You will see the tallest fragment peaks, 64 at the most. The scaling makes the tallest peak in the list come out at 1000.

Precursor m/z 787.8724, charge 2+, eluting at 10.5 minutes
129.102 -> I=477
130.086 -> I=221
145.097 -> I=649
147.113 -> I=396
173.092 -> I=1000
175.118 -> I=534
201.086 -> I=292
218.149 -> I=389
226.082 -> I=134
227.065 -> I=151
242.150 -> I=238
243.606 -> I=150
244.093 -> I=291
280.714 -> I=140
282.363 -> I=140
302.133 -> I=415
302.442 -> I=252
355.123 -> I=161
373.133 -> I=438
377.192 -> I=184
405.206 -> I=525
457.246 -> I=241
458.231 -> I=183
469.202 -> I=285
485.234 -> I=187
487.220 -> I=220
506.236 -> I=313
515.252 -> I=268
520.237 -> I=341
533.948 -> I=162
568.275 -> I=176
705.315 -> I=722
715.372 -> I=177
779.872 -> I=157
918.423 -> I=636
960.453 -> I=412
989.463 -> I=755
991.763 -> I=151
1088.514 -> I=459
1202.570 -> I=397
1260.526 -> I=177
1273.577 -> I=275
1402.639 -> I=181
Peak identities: b2 = 173.092, y11 = 989.463, y8 = 705.315, a2 = 145.097, y10 = 918.423, y5 = 405.206, y1-18 = 129.102, y12 = 1088.514, b3 = 302.133, y14 = 1202.570, y1 = 147.113, y6 = 520.237, internal AE = 201.086, internal QD = 244.093, b6-18 = 469.202, y1-17 = 130.086, b6 = 487.220, y16 = 1402.639, b7-18 = 568.275
Top candidate: TAEAGGVAGK[+27.9949]GQDGSGGK
Match confidence: 90%
Other possibilities: -
Modifications: formylation on K10; Calculated mass: 1573.7332 Da; Error: -1.9 ppm; Intensity explained: 60%; Bond coverage: 10 of 17; Measured neutral mass: 1573.730 Da

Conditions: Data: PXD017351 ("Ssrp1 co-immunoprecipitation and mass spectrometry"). Sample organism: Mus musculus. The study asks how the histone H2A/H2B chaperone FACT silences endogenous retroviruses in mouse embryonic stem cells. To find Ssrp1 interaction partners, HA-tagged Ssrp1 was immunoprecipitated from mouse embryonic stem cells and compared with cells expressing the HA tag alone. Conditions of this sample: strain: E14 embryonic stem cells; material: cells; treatment: control: 3HA tag only (empty pCAG-3HA); extract: anti-HA immunoprecipitation. The proteins underwent trypsin digestion. The measurements used Q Exactive as the mass spectrometer and HCD for fragmentation.